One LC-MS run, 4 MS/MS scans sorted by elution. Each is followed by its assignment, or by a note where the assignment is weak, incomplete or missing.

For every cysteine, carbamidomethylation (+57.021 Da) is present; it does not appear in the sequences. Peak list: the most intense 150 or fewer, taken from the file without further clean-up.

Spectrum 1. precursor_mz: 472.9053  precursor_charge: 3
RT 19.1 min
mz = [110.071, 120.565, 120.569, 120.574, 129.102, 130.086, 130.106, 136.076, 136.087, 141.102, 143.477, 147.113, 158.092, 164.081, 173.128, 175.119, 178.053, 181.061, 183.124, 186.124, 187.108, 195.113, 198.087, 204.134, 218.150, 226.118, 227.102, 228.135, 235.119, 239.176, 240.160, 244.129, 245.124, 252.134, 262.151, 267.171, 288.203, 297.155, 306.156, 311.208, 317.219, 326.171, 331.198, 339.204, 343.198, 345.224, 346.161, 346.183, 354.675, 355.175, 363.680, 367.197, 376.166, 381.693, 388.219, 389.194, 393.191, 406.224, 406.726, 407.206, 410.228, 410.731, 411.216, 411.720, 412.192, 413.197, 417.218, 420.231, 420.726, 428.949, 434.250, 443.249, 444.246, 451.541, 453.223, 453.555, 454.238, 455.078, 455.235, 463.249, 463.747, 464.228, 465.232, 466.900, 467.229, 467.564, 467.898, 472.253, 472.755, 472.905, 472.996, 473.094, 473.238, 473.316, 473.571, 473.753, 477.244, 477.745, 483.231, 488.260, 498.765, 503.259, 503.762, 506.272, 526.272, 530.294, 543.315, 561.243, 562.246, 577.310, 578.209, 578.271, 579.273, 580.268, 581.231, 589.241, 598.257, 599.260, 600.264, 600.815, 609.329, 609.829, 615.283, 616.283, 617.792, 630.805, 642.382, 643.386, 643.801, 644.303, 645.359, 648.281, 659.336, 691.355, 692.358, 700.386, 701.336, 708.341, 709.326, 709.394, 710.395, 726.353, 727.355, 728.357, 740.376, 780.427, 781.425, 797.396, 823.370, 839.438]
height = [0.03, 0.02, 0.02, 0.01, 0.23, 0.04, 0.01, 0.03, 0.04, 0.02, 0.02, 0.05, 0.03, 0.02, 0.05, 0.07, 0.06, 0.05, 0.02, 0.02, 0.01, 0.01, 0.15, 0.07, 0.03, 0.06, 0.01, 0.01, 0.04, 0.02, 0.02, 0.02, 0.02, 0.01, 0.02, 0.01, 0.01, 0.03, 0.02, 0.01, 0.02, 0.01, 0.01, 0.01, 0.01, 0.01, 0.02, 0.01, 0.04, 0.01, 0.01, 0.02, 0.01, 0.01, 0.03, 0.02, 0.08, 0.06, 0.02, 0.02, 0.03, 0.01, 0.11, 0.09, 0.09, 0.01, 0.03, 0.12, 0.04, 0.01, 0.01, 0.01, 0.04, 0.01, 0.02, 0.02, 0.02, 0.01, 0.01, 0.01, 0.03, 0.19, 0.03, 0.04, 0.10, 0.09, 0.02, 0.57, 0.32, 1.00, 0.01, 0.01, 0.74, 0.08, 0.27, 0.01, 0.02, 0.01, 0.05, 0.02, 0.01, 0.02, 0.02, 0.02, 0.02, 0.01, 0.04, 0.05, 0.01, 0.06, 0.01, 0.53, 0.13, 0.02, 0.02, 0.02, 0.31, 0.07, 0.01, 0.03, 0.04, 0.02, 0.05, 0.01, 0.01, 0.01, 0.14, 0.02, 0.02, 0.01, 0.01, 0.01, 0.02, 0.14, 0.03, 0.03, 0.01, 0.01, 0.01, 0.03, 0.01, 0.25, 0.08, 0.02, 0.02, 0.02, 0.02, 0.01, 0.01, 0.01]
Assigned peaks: {"158.092": "y1-NH3", "175.119": "y1", "183.124": "b1", "198.087": "b3-NH3 2+", "228.135": "internal IN", "244.129": "internal DK", "245.124": "y2-NH3", "262.151": "y2", "346.183": "y6 2+", "354.675": "b6-H2O 2+", "355.175": "b6-H2O 2+ 13C", "363.680": "b6 2+", "376.166": "y3-NH3", "393.191": "y3", "410.228": "y7 2+", "410.731": "y7 2+ 13C", "411.216": "b7-H2O 2+", "411.720": "b7-H2O 2+ 13C", "412.192": "b3", "413.197": "b3 13C", "455.235": "a4", "464.228": "y4", "465.232": "y4 13C", "466.900": "prec-H2O 3+", "467.229": "prec-NH3 3+", "467.564": "prec-NH3 3+ 13C", "467.898": "prec-NH3 3+ 13C2", "472.905": "prec 3+", "473.238": "prec 3+ 13C", "473.571": "prec 3+ 13C2", "477.244": "b8 2+", "477.745": "b8 2+ 13C", "483.231": "b4", "503.259": "y9 2+", "503.762": "y9 2+ 13C", "561.243": "y5-NH3", "562.246": "y5-NH3 13C", "578.271": "y5", "579.273": "y5 13C", "581.231": "b5-NH3", "598.257": "b5", "599.260": "b5 13C", "600.264": "b5 13C2", "617.792": "y11 2+", "691.355": "y6", "692.358": "y6 13C", "708.341": "b6-H2O", "709.326": "b6-NH3", "726.353": "b6", "727.355": "b6 13C", "728.357": "b6 13C2", "839.438": "b7"}
Possible identities:
- (+26)-RNDADKINAMSR [probable]

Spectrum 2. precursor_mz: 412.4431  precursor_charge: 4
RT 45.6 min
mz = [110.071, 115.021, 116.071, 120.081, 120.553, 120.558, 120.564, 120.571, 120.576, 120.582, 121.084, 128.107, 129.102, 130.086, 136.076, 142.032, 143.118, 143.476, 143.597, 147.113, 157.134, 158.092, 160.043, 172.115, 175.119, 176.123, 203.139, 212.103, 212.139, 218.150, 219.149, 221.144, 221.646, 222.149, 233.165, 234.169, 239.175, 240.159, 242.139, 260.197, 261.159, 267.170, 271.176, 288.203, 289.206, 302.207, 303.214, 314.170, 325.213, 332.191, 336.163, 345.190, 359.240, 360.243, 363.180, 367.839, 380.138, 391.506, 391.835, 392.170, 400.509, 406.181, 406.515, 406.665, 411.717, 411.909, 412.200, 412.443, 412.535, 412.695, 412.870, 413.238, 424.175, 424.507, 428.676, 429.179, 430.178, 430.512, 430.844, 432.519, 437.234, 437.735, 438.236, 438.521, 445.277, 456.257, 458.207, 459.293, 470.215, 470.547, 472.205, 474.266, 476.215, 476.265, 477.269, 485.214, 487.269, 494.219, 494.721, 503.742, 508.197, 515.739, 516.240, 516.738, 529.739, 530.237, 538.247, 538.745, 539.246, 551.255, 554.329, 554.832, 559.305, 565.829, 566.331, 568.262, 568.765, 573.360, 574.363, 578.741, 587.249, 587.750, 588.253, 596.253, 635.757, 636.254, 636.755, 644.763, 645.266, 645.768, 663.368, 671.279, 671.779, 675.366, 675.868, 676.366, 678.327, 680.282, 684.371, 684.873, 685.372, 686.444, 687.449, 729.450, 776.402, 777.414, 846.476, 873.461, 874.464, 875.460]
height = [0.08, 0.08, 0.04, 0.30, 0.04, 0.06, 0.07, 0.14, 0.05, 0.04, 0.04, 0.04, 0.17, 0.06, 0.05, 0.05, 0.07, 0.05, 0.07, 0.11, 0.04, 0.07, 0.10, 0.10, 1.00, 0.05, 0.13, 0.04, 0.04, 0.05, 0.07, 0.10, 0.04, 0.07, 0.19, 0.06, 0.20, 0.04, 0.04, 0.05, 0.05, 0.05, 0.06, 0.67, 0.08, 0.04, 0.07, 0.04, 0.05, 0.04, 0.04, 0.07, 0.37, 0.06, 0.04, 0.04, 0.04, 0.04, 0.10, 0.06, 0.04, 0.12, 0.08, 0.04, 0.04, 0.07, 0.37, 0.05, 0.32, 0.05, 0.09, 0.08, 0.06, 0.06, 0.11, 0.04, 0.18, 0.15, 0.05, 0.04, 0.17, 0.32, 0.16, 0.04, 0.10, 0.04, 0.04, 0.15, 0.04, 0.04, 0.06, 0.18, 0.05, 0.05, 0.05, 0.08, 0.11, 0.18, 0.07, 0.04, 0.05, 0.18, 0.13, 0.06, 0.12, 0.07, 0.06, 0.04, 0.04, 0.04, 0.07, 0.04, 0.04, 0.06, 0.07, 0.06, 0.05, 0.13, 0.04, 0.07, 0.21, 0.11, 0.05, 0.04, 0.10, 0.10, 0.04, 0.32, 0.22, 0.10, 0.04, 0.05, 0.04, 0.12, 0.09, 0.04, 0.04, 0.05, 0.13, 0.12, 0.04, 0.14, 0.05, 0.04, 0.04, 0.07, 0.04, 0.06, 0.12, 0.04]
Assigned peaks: none made
Possible identities: unassigned

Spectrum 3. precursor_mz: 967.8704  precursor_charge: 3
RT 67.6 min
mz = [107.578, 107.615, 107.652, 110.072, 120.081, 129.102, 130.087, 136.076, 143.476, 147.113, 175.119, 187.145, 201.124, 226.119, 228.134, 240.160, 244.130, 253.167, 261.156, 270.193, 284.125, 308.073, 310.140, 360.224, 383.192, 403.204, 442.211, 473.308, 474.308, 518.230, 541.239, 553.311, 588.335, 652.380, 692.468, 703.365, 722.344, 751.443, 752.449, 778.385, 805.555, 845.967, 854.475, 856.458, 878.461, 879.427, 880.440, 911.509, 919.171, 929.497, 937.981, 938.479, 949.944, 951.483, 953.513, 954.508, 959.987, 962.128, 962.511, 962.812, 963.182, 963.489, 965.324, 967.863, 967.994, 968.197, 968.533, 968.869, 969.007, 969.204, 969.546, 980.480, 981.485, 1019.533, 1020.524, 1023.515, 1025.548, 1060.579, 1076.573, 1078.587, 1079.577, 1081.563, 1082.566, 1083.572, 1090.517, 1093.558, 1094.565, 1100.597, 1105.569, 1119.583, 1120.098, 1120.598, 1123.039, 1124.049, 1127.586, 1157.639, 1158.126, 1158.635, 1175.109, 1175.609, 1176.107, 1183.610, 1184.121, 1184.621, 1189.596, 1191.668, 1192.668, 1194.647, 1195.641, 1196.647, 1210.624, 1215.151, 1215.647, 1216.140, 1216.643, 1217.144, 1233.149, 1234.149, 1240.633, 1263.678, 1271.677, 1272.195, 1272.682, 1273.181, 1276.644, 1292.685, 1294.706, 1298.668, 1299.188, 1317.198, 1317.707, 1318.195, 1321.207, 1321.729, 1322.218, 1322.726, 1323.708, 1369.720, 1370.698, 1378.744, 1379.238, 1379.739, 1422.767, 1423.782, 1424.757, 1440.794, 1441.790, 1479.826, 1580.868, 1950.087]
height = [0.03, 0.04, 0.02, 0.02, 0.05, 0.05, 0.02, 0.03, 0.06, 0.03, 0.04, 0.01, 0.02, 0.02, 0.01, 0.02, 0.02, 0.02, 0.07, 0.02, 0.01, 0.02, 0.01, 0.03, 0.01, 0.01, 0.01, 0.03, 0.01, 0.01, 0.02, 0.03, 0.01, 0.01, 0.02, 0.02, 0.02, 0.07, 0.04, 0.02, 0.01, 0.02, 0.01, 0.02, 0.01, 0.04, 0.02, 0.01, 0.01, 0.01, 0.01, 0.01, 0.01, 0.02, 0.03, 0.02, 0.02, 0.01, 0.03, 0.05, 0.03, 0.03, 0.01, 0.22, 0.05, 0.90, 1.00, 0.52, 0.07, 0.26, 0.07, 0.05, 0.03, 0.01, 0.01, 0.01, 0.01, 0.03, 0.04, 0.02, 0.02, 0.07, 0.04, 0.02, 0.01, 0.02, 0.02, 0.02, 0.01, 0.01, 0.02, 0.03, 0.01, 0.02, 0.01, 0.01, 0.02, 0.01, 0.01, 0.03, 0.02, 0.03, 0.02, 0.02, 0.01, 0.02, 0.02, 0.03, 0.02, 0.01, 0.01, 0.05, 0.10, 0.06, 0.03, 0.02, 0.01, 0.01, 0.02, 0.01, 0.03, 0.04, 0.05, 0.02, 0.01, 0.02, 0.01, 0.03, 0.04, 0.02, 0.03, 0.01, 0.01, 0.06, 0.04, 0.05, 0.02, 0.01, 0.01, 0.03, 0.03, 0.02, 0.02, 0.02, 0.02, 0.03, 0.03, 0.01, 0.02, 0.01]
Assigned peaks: {"110.072": "immonium H", "129.102": "a1", "130.087": "y1-NH3", "147.113": "y1", "244.130": "y2-NH3", "253.167": "b4-H2O 2+", "261.156": "y2", "284.125": "internal PAD", "360.224": "y3", "383.192": "internal PADV", "473.308": "y4", "474.308": "y4 13C", "588.335": "y5", "703.365": "y6", "845.967": "b15-NH3 2+", "854.475": "b15 2+", "953.513": "y8", "954.508": "y8 13C", "967.863": "prec 3+", "1081.563": "y10", "1082.566": "y10 13C", "1083.572": "y10 13C2", "1157.639": "b21 2+", "1194.647": "y11", "1195.641": "y11 13C", "1196.647": "y11 13C2", "1215.151": "b22 2+", "1215.647": "b22 2+ 13C", "1216.140": "b22 2+ 13C2", "1216.643": "b22 2+ 13C3", "1271.677": "b23 2+", "1369.720": "b25-NH3 2+", "1423.782": "y13"}
Possible identities:
- K(fo)IRPADVVPETIMTKIGAHIDDIVNK [unlikely]
- KIRPADVVPET(fo)IMTKIGAHIDDIVNK [unlikely]
These differ only in where the modification sits.

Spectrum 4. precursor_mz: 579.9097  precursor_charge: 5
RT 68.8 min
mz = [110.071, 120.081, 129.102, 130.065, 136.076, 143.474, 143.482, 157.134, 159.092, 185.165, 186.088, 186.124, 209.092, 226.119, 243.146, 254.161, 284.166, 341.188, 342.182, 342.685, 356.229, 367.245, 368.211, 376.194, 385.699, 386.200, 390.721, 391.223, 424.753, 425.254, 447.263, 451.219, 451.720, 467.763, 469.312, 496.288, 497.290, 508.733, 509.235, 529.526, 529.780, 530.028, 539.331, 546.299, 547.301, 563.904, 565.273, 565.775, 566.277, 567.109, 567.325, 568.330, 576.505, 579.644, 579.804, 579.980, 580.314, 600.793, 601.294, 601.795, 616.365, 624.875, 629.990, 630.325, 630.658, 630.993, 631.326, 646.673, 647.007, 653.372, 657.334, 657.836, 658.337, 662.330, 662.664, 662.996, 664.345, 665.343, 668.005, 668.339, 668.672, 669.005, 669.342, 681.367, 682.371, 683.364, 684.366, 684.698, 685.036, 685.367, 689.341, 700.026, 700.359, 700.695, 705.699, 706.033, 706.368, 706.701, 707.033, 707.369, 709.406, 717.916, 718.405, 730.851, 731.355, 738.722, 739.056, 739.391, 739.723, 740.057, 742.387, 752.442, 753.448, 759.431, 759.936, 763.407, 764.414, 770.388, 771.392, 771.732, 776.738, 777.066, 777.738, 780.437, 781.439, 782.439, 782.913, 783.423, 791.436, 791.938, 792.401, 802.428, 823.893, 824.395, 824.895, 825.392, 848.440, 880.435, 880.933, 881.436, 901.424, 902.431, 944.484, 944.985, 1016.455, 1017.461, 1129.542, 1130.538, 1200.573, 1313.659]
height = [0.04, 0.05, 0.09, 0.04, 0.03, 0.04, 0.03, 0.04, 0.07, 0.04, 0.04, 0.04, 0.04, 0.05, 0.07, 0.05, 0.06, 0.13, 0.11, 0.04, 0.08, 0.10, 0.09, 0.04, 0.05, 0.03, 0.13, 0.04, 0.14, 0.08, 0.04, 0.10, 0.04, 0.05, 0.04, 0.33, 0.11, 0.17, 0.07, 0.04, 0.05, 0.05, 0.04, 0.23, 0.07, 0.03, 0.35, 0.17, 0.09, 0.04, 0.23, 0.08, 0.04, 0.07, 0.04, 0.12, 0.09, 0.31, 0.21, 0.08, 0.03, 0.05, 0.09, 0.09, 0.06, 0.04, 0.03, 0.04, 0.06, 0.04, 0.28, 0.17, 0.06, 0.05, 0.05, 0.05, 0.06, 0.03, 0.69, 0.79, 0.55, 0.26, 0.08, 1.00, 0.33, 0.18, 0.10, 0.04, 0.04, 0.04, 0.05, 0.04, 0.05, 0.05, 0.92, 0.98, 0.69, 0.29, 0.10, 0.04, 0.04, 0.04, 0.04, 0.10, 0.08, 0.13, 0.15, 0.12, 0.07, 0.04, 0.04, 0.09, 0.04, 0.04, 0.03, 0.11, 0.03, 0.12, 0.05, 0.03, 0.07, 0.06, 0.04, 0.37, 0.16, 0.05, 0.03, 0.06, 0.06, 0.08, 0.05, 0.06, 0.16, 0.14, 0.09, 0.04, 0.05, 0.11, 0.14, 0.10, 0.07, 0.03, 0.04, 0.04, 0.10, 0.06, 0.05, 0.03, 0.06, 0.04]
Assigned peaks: {"110.071": "immonium H", "159.092": "immonium W", "186.088": "internal AN", "243.146": "internal NK", "254.161": "b2", "284.166": "b5 2+", "341.188": "b6 2+", "342.182": "y6 2+", "342.685": "y6 2+ 13C", "356.229": "internal INK", "367.245": "b3", "376.194": "y3", "385.699": "y7 2+", "386.200": "y7 2+ 13C", "390.721": "b7 2+", "391.223": "b7 2+ 13C", "447.263": "b8 2+", "451.219": "y8 2+", "451.720": "y8 2+ 13C", "469.312": "internal INKL", "496.288": "b4", "497.290": "b4 13C", "508.733": "y9 2+", "509.235": "y9 2+ 13C", "539.331": "a5", "546.299": "y5", "547.301": "y5 13C", "565.273": "y10 2+", "565.775": "y10 2+ 13C", "566.277": "y10 2+ 13C2", "567.325": "b5", "568.330": "b5 13C", "600.793": "y11 2+", "601.294": "y11 2+ 13C", "601.795": "y11 2+ 13C2", "616.365": "b11-NH3 2+", "624.875": "b11 2+", "629.990": "y16 3+", "630.325": "y16 3+ 13C", "630.658": "y16 3+ 13C2", "630.993": "y16 3+ 13C3", "653.372": "a6", "657.334": "y12 2+", "657.836": "y12 2+ 13C", "658.337": "y12 2+ 13C2", "664.345": "b6-NH3", "665.343": "b6-NH3 13C", "668.005": "y17 3+", "668.339": "y17 3+ 13C", "668.672": "y17 3+ 13C2", "669.005": "y17 3+ 13C3", "681.367": "b6", "682.371": "b6 13C", "683.364": "y6", "684.366": "y6 13C", "685.367": "y6 13C2", "705.699": "y18 3+", "706.033": "y18 3+ 13C", "706.368": "y18 3+ 13C2", "706.701": "y18 3+ 13C3", "709.406": "b12-NH3 2+", "717.916": "b12 2+", "730.851": "y13 2+", "731.355": "y13 2+ 13C", "738.722": "y19 3+", "739.056": "y19 3+ 13C", "739.391": "y19 3+ 13C2", "739.723": "y19 3+ 13C3", "752.442": "a7", "753.448": "a7 13C", "763.407": "b7-NH3", "764.414": "b7-NH3 13C", "770.388": "y7", "771.392": "y7 13C", "776.738": "y20 3+", "777.066": "y20 3+ 13C", "780.437": "b7", "781.439": "b7 13C", "782.439": "b7 13C2", "782.913": "b13-NH3 2+", "791.436": "b13 2+", "791.938": "b13 2+ 13C", "823.893": "y14 2+", "824.395": "y14 2+ 13C", "824.895": "y14 2+ 13C2", "825.392": "y14 2+ 13C3", "848.440": "y15-CH4SO 2+", "880.435": "y15 2+", "880.933": "y15 2+ 13C", "881.436": "y15 2+ 13C2", "901.424": "y8", "902.431": "y8 13C", "944.484": "y16 2+", "944.985": "y16 2+ 13C", "1016.455": "y9", "1017.461": "y9 13C", "1129.542": "y10", "1130.538": "y10 13C", "1200.573": "y11", "1313.659": "y12"}
Possible identities:
- RPIEANVINKLWM(ox)IALDMSHGINSR picked at isotope +1 [confident]

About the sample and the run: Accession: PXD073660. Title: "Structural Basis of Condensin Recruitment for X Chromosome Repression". Sampled organism(s): Caenorhabditis elegans. Recorded for this sample: treatment: BS3 cross-linking; dose: 0.5 mM BS3; extract: in-gel trypsin digest of cross-linked bands. Enzyme: trypsin. Instrument for these spectra: Orbitrap Ascend.